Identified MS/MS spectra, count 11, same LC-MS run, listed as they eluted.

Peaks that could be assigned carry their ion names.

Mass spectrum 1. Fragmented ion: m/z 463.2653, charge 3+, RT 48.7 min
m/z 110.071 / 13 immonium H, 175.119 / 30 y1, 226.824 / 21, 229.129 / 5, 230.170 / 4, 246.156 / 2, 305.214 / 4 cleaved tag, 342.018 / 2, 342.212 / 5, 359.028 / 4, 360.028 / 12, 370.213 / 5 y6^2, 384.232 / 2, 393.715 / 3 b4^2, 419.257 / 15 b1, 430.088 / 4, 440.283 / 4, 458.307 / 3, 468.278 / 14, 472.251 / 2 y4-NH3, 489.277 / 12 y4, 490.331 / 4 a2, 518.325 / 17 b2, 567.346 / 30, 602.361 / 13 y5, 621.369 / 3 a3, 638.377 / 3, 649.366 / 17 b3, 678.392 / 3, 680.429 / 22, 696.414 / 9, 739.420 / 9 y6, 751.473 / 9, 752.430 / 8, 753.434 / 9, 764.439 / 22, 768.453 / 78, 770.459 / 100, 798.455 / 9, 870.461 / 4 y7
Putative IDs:
1. [TMTpro]-NVMHINVTR [high]
Formula: C53[13C]7H103N17[15N]2O16S
Explained intensity: 28%

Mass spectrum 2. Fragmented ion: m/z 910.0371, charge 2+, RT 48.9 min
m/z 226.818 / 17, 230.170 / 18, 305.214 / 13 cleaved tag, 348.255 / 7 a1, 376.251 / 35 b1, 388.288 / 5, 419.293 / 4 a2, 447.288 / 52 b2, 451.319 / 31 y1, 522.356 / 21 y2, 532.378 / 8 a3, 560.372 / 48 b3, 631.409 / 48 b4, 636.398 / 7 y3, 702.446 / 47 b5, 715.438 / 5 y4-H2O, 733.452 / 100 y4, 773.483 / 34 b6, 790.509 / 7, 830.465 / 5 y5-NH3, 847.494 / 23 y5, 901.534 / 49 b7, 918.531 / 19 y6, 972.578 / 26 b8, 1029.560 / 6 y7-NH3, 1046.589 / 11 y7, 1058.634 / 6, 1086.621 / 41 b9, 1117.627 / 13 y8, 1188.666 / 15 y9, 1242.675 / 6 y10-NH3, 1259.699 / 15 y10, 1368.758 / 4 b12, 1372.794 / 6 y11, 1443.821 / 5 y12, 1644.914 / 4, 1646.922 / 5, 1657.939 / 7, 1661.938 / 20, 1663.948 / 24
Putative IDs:
1. [TMTpro]-AAIAAAQANPNAK[TMTpro] [high]
Formula: C67[13C]14H137N19[15N]4O23
Explained intensity: 86%

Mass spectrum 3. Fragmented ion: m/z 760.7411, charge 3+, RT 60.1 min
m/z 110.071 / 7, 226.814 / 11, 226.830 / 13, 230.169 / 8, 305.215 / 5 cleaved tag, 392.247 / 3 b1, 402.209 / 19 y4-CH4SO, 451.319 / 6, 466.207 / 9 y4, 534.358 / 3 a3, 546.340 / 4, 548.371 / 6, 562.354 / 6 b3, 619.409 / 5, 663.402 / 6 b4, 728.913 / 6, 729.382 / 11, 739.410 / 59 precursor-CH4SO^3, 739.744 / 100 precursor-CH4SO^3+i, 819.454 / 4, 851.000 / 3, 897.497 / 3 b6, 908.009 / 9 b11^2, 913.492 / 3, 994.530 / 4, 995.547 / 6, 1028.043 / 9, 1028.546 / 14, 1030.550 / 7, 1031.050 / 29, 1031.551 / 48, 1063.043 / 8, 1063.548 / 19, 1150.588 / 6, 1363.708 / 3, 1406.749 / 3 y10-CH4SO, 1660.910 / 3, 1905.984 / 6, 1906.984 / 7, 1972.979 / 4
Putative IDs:
1. [TMTpro]-SGITFSQELK[TMTpro]DSGM[Oxidation]R [fairly high]
Formula: C85[13C]14H164N22[15N]4O32S
Explained intensity: 46%

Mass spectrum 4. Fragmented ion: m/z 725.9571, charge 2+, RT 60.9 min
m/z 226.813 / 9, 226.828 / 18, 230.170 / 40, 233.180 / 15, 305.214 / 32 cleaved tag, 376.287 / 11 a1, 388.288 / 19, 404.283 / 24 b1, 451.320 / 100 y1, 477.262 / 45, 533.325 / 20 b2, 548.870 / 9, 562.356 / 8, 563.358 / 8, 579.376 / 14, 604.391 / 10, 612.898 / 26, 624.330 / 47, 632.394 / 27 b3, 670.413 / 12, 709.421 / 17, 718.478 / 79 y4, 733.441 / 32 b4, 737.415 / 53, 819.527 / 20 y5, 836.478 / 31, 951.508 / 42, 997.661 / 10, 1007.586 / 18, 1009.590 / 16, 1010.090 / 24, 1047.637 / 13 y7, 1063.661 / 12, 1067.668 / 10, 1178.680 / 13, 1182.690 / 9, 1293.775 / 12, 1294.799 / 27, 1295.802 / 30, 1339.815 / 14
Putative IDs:
1. [TMTpro]-VEVTPGLK[TMTpro] [high]
Formula: C54[13C]14H117N11[15N]4O18
Explained intensity: 37%

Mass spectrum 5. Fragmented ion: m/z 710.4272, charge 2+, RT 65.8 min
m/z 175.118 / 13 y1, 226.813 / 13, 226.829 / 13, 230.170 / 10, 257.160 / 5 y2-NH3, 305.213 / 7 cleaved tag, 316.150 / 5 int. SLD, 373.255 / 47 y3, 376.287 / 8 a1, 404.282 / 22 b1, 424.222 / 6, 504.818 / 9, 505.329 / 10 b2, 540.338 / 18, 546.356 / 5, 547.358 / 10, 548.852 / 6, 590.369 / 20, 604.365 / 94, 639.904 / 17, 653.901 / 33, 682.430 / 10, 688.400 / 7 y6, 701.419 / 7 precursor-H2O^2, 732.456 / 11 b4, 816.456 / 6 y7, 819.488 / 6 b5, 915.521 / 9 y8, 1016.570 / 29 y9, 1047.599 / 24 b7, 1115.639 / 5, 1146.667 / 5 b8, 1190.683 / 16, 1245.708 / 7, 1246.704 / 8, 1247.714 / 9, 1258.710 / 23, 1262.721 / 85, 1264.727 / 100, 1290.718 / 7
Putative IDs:
1. [TMTpro]-VTVQSLDVVR [high]
Formula: C56[13C]7H111N15[15N]2O19
Explained intensity: 30%

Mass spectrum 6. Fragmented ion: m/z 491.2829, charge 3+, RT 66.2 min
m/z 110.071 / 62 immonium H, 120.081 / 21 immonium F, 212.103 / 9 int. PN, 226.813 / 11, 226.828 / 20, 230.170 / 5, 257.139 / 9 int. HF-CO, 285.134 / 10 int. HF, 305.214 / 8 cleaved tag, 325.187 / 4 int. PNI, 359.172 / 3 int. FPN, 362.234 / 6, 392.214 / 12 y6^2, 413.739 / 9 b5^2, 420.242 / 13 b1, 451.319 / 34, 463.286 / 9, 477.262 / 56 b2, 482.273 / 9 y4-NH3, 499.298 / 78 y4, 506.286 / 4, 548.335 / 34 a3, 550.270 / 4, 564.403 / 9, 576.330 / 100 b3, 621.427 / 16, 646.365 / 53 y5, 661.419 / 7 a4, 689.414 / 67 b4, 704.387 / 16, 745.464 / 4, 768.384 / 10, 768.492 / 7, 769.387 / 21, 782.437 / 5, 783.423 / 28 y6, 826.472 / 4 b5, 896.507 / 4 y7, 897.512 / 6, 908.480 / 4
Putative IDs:
1. [TMTpro]-DGVIHFPNIR [high]
Formula: C61[13C]7H107N17[15N]2O17
Explained intensity: 76%
Probably co-isolated: [TMTpro]-DGVQFGLK[TMTpro], 3+, precursor 491.30. Ions: 451.319 (y1) | 564.403 (y2) | 621.427 (y3) | 704.387 (b4) | 768.492 (y4) | 908.480 (b6)

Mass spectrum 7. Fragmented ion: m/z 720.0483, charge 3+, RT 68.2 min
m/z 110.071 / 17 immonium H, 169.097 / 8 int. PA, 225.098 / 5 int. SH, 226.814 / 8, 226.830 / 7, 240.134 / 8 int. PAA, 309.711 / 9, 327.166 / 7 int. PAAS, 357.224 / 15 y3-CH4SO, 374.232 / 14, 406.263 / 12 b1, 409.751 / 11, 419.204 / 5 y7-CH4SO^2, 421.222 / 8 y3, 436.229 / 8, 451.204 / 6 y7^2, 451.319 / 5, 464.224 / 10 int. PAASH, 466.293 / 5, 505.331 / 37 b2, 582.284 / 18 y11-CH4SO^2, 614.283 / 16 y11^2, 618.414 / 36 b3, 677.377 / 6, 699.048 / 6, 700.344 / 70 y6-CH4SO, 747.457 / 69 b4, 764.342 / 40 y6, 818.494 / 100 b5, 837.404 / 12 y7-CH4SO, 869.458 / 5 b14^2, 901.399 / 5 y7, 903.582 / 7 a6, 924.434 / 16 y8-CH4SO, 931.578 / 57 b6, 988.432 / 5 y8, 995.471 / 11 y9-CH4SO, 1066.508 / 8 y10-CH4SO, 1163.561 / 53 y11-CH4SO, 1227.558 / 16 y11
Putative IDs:
1. [TMTpro]-TVLEALPAASHPMDVM[Oxidation]R [high]
Formula: C87[13C]7H157N23[15N]2O28S2
Explained intensity: 89%

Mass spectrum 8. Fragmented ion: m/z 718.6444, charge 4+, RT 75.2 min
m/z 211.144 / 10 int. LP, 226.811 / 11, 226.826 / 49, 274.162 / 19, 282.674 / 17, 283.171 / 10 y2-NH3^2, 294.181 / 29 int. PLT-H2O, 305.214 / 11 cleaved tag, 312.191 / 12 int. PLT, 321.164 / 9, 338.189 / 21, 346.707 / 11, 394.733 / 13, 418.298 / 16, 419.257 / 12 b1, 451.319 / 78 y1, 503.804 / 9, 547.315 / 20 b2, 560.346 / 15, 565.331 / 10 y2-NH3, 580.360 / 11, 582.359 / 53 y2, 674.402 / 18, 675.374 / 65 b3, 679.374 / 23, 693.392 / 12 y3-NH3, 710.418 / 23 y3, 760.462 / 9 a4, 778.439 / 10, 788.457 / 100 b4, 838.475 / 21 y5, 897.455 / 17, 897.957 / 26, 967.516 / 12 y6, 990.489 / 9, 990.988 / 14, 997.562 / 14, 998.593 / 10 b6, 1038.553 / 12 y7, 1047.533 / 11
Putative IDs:
1. [TMTpro]-NQQLPLTVSYVGQTAEGAQMK[TMTpro] [high]
Formula: C113[13C]14H209N29[15N]4O39S
Explained intensity: 60%

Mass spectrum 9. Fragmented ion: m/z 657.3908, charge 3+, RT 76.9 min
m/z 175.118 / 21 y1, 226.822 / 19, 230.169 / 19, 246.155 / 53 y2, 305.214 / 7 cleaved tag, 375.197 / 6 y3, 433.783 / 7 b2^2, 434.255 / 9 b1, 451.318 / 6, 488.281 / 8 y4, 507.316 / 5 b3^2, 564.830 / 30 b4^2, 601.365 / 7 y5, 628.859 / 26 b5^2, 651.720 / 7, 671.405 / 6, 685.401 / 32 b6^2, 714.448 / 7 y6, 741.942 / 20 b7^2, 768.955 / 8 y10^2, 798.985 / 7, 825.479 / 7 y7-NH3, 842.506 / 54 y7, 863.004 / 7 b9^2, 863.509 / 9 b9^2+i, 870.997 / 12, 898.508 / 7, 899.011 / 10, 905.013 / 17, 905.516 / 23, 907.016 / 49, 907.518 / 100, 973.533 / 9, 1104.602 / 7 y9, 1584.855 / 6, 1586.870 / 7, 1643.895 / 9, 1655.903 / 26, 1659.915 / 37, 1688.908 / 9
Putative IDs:
1. [TMTpro]-EK[TMTpro]FDQLLLEAR [high]
Formula: C77[13C]14H150N18[15N]4O25
Explained intensity: 46%

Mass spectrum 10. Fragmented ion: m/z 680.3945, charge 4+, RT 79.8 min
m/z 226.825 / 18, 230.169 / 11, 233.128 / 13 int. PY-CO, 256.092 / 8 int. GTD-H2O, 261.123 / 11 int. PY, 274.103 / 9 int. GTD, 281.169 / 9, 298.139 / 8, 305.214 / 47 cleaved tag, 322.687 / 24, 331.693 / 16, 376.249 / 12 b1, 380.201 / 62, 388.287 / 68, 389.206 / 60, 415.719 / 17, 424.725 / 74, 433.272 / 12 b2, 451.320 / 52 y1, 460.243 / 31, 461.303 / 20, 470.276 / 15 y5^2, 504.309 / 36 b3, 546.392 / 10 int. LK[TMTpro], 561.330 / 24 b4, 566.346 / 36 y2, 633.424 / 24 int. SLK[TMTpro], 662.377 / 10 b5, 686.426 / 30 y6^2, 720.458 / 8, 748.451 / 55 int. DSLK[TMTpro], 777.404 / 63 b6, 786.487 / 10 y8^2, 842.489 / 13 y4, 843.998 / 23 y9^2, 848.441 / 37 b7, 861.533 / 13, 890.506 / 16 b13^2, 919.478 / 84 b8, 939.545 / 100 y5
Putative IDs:
1. [TMTpro]-AGAGTDAAIDSLK[TMTpro]PYLDK[TMTpro] [high]
Formula: C103[13C]21H203N23[15N]6O37
Explained intensity: 63%

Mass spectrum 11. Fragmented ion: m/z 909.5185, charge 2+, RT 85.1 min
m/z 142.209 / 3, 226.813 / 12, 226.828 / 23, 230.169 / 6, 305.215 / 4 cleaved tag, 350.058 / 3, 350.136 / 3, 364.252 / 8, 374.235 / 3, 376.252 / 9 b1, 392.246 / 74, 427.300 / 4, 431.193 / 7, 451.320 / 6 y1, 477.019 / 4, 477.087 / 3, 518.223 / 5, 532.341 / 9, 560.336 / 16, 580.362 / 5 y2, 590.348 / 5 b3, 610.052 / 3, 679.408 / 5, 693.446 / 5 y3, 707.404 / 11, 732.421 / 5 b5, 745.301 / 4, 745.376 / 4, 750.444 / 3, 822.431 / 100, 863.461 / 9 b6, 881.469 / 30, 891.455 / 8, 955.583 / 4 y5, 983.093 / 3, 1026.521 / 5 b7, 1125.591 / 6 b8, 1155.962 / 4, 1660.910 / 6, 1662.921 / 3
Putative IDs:
1. [TMTpro]-AVDAAMYVLEK[TMTpro] [fairly high]
Formula: C70[13C]14H138N14[15N]4O23S
Explained intensity: 14%

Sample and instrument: Peptides were produced with trypsin as the protease. Instrument: Orbitrap Fusion Lumos.